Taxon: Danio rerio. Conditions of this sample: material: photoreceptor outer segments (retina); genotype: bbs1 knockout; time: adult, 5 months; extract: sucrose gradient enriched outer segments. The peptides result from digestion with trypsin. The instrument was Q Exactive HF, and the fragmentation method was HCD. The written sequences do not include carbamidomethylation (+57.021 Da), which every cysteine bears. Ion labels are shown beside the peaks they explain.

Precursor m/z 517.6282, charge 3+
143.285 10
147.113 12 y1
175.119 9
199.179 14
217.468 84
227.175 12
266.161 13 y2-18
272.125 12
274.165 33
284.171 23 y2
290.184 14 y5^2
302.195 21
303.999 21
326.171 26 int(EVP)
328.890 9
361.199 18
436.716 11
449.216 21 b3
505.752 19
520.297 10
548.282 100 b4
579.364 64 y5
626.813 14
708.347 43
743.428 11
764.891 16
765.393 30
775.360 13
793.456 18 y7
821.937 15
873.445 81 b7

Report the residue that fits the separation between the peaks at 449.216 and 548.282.
They sit 99.066 apart, and that matches valine (V) (residue mass 99.068).

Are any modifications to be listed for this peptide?
None.

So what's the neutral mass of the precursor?
Applying (m/z − 1.00728) × 3 yields 1549.863 Da.

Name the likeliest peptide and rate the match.
1. RYEVPIDVPVVHK: 99%

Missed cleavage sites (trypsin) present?
Missed sites: 1, after R1.

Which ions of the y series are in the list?
y1, y2, y5 and y7.

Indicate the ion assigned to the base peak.
The peak at m/z 548.282 is the ion b4, which here means the first 4 residues (RYEV), charge 1+.

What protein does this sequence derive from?
Lysosomal alpha-glucosidase isoform X1 (gaa2, A0A8M3AXU8), residues 222 to 234.